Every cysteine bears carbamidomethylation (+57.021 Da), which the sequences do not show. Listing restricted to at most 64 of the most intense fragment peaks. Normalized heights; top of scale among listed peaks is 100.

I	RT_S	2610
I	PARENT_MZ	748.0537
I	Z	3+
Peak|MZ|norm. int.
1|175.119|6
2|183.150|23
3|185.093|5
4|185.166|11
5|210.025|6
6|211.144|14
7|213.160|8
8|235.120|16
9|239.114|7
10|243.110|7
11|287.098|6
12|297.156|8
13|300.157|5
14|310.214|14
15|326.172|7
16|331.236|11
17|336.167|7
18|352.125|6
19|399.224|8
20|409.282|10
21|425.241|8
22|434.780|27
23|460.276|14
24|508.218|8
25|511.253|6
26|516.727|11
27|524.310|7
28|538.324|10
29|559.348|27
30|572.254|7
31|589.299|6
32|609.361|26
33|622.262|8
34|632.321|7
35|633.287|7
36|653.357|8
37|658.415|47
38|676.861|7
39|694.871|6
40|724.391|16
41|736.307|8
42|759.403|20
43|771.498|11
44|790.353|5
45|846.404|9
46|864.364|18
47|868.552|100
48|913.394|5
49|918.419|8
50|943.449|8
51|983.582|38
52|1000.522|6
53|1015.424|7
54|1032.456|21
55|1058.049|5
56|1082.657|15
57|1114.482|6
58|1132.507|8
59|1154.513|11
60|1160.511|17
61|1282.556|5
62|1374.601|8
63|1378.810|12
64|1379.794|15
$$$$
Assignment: GANGDNPHTPAQVDPIVVEAIK
Confidence: 99%
PTMs: none; Elemental formula: C97H156N28O33; Calculated mass: 2241.1390 Da; Mass error: +0.1 ppm; Backbone bonds with an ion: 11 of 21; Taxon: Gibberella zeae; Measured neutral mass: 2241.139 Da
Matched peaks: 183.150 (internal PI-CO), 185.166 (internal IV-CO), 211.144 (internal PI), 213.160 (internal IV), 235.120 (internal PH), 239.114 (internal HT), 243.110 (b3), 287.098 (internal NGD), 297.156 (internal PAQ), 300.157 (internal VEA), 310.214 (internal PIV), 326.172 (internal DPI), 331.236 (y3), 336.167 (internal PHT), 399.224 (internal VVEA), 409.282 (internal PIVV), 425.241 (internal VDPI), 434.780 (y8++), 460.276 (y4), 508.218 (b11-NH3++), 511.253 (internal PAQVD), 516.727 (b11++), 538.324 (internal PIVVE), 559.348 (y5), 572.254 (b12-NH3++), 609.361 (internal PIVVEA), 632.321 (internal PHTPAQ), 658.415 (y6), 771.498 (y7), 864.364 (b9), 868.552 (y8), 983.582 (y9), 1000.522 (y19++), 1015.424 (b11-NH3), 1032.456 (b11), 1082.657 (y10), 1160.511 (b12), 1374.601 (b14), 1378.810 (y13)

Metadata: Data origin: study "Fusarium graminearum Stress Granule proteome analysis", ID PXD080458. Sample organism: Fusarium graminearum. Experimental condition: extract: stress granule-enriched fraction. The digest was prepared with trypsin. Recorded on Q Exactive.